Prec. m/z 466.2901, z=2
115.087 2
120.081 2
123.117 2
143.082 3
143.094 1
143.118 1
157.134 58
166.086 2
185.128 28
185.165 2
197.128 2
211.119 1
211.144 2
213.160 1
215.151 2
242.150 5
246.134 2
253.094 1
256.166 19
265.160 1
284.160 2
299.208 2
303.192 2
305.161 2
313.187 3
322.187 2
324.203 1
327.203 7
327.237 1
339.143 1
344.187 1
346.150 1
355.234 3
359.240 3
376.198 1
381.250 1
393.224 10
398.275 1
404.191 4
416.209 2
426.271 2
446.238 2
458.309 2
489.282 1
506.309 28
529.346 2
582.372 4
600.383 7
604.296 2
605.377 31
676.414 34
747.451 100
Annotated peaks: 166.086 is y1, 322.187 is y2, 393.224 is y3, 506.309 is y4, 605.377 is y5, 303.192 is y5 2+, 676.414 is y6, 747.451 is y7, 185.128 is b2, 256.166 is b3, 327.203 is b4, 426.271 is b5, 305.161 is y2-NH3, 376.198 is y3-NH3, 489.282 is y4-NH3, 157.134 is a2, 299.208 is a4, 398.275 is a5, 115.087 is int. AA-CO, 143.082 is int. AA, 185.165 is int. VI-CO, 213.160 is int. VI, 242.150 is int. AAV, 355.234 is int. IAAV, 120.081 is F immonium
Putative peptide: AIAAVIARF
Assignment confidence: almost certain
Mods: none
Chemical formula: C44H74N12O10
Bonds covered: 7 of 8
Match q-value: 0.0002
Protein match: Interferon alpha-inducible protein 27, mitochondrial (IFI27, P40305)
Observed mass: 930.566 Da
Residues the ladder does not order: A1-I2

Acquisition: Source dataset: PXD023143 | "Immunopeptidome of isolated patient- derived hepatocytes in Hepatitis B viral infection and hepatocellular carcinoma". The sample was obtained from Homo sapiens. The sample: extract: HLA-I bound peptides (immunoprecipitation). No digest: the peptides were measured without adding a protease. Tandem mass spectra were obtained on Orbitrap Fusion Lumos by means of HCD fragmentation.